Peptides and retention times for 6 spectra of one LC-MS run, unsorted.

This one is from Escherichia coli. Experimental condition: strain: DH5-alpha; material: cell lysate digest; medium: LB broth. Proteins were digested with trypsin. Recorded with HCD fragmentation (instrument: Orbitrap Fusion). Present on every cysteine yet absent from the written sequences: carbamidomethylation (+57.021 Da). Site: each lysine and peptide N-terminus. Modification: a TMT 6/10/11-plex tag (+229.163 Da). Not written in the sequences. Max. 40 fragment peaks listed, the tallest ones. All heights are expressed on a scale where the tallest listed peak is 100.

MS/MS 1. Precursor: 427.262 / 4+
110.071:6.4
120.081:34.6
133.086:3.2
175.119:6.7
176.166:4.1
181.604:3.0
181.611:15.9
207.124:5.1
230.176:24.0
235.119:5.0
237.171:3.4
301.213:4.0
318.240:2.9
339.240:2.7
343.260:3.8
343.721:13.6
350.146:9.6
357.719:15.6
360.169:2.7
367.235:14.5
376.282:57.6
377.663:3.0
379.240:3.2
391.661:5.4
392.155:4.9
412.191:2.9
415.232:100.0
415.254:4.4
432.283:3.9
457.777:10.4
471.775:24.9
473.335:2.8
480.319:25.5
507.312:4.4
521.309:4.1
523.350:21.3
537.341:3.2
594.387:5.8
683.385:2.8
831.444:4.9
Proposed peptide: HLPHDLVAAFK
Probability: 0.99
Identified fragments:
| m/z | ion |
|---|---|
| 110.071 | immonium H |
| 120.081 | immonium F |
| 339.240 | a1 |
| 357.719 | b4++ |
| 367.235 | b1 |
| 376.282 | y1 |
| 415.232 | b5++ |
| 471.775 | b6++ |
| 480.319 | b2 |
| 521.309 | b7++ |
| 523.350 | y2 |
| 594.387 | y3 |
Recorded at 37.3 min

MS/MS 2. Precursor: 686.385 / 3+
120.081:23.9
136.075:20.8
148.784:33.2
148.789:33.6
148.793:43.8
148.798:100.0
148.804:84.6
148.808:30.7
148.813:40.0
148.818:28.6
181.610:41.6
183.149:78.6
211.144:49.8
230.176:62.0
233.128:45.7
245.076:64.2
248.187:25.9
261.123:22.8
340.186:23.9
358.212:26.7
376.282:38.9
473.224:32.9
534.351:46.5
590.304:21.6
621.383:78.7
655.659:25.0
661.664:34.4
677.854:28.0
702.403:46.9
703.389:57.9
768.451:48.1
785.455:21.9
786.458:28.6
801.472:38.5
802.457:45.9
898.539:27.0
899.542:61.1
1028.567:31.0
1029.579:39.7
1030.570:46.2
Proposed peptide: SNTGLVIDPYFSGTK
Probability: 0.99
Identified fragments:
| m/z | ion |
|---|---|
| 120.081 | immonium F |
| 136.075 | immonium Y |
| 376.282 | y1 |
| 534.351 | y3 |
| 621.383 | y4 |
| 702.403 | b5 |
| 768.451 | y5 |
| 801.472 | b6 |
| 1028.567 | y7 |
| 1029.579 | b8 |
Recorded at 82.0 min

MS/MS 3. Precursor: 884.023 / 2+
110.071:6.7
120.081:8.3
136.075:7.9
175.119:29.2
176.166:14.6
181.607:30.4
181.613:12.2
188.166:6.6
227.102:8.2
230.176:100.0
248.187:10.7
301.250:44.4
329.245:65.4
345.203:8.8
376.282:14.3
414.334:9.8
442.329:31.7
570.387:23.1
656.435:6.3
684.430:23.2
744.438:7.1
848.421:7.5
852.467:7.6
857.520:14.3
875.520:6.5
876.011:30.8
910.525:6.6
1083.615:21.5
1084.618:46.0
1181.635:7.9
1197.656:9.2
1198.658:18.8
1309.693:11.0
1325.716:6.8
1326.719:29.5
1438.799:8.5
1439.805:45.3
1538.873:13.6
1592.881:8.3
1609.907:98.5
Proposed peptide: VIQNPELSLAGGAIR
Probability: 0.99
Identified fragments:
| m/z | ion |
|---|---|
| 175.119 | y1 |
| 301.250 | a1 |
| 329.245 | b1 |
| 414.334 | a2 |
| 442.329 | b2 |
| 570.387 | b3 |
| 684.430 | b4 |
| 744.438 | y8 |
| 857.520 | y9 |
| 875.520 | p-NH3++ |
| 910.525 | b6 |
| 1083.615 | y11 |
| 1197.656 | y12 |
| 1325.716 | y13 |
| 1438.799 | y14 |
Recorded at 62.9 min

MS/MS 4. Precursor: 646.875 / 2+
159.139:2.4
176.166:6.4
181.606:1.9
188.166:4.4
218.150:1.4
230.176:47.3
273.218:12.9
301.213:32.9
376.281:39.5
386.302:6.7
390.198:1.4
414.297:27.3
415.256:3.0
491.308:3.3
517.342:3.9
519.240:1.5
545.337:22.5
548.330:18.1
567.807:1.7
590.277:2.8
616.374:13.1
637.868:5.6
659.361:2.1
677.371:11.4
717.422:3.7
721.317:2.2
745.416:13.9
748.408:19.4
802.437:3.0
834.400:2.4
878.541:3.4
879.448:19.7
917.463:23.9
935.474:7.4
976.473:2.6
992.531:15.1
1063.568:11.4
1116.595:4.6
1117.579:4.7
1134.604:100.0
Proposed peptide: ALMAEGDK
Probability: 0.99
Identified fragments:
| m/z | ion |
|---|---|
| 273.218 | a1 |
| 301.213 | b1 |
| 376.281 | y1 |
| 386.302 | a2 |
| 414.297 | b2 |
| 491.308 | y2 |
| 517.342 | a3 |
| 545.337 | b3 |
| 548.330 | y3 |
| 616.374 | b4 |
| 637.868 | p-H2O++ |
| 659.361 | y4-H2O |
| 677.371 | y4 |
| 717.422 | a5 |
| 745.416 | b5 |
| 748.408 | y5 |
| 802.437 | b6 |
| 879.448 | y6 |
| 917.463 | b7 |
| 992.531 | y7 |
Recorded at 9.5 min

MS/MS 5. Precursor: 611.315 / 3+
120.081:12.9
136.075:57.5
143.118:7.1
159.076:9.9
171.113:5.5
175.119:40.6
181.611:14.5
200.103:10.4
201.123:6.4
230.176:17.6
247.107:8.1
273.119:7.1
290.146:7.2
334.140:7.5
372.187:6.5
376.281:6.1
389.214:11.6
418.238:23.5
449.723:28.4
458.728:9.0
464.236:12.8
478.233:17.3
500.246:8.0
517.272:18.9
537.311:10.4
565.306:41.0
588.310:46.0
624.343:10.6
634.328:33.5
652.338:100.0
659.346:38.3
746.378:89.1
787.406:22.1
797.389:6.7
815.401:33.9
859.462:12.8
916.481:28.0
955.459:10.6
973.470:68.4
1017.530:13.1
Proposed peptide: GMFSYTGLSAAQVDR
Probability: 0.99
Identified fragments:
| m/z | ion |
|---|---|
| 120.081 | immonium F |
| 136.075 | immonium Y |
| 143.118 | internal GL-CO |
| 159.076 | internal TG |
| 171.113 | internal GL |
| 175.119 | y1 |
| 200.103 | internal AQ |
| 201.123 | internal LS |
| 273.119 | y2-NH3 |
| 290.146 | y2 |
| 372.187 | y3-NH3 |
| 389.214 | y3 |
| 500.246 | y4-NH3 |
| 517.272 | y4 |
| 588.310 | y5 |
| 652.338 | b4 |
| 659.346 | y6 |
| 746.378 | y7 |
| 797.389 | b5-H2O |
| 815.401 | b5 |
| 859.462 | y8 |
| 916.481 | y9 |
| 955.459 | b7-H2O |
| 973.470 | b7 |
| 1017.530 | y10 |
Recorded at 45.2 min

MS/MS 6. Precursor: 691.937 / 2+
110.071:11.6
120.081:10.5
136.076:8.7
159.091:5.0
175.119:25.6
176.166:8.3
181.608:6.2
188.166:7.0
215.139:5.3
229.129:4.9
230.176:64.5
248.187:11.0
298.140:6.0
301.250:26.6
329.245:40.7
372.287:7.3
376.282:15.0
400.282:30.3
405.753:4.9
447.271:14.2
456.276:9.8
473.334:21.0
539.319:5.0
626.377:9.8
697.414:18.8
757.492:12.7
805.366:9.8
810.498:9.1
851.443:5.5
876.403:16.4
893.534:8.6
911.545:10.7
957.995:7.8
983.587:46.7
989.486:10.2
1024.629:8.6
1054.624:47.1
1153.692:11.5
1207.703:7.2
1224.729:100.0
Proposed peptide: VAPEALTLLAR
Probability: 0.99
Identified fragments:
| m/z | ion |
|---|---|
| 175.119 | y1 |
| 215.139 | internal LT |
| 229.129 | y2-NH3 |
| 298.140 | internal APE |
| 301.250 | a1 |
| 329.245 | b1 |
| 372.287 | a2 |
| 400.282 | b2 |
| 626.377 | b4 |
| 697.414 | b5 |
| 757.492 | y7 |
| 810.498 | b6 |
| 893.534 | b7-H2O |
| 911.545 | b7 |
| 983.587 | y9 |
| 1024.629 | b8 |
| 1054.624 | y10 |
Recorded at 84.7 min